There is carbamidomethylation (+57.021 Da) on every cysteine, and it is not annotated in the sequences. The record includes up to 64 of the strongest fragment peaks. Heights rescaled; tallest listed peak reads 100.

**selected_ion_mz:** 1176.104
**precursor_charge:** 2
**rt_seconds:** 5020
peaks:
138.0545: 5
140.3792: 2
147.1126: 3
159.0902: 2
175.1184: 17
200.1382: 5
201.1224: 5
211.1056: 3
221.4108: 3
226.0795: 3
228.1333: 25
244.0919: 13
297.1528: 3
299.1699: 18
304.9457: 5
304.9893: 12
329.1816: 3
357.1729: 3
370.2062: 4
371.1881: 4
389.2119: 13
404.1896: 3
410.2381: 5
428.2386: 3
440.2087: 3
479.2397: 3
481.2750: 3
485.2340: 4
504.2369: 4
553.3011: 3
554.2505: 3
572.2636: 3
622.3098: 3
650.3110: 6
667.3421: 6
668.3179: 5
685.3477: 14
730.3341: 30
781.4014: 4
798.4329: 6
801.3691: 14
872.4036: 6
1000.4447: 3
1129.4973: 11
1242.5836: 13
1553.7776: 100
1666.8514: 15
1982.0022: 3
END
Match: NLAADSLLPTLLEQAAPEDVDR
Confidence in the match: 0.99
Competing matches: none
Modifications: none
Calculated mass: 2350.2016 Da
Explained intensity: 78%
Bond coverage: 15 of 21
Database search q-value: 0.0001
Peak labels: {"175.1184": "y1", "200.1382": "a2", "201.1224": "int. SL", "211.1056": "b2-17", "228.1333": "b2", "299.1699": "b3", "370.2062": "b4", "371.1881": "int. LEQ", "389.2119": "y3", "485.2340": "b5", "504.2369": "y4", "554.2505": "b6-18", "572.2636": "b6", "667.3421": "b7-18", "668.3179": "b7-17", "685.3477": "b7", "730.3341": "y6", "781.4014": "b8-17", "798.4329": "b8", "801.3691": "y7", "872.4036": "y8", "1129.4973": "y10", "1242.5836": "y11", "1553.7776": "y14", "1666.8514": "y15", "1982.0022": "y18"}

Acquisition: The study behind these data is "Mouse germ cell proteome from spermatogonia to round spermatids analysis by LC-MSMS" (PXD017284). The material is from Mus musculus. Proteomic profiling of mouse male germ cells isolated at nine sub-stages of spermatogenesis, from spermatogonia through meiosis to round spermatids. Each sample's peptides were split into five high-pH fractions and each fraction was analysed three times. Digestion protease: trypsin. Precursors were fragmented using HCD; instrument: Q Exactive HF.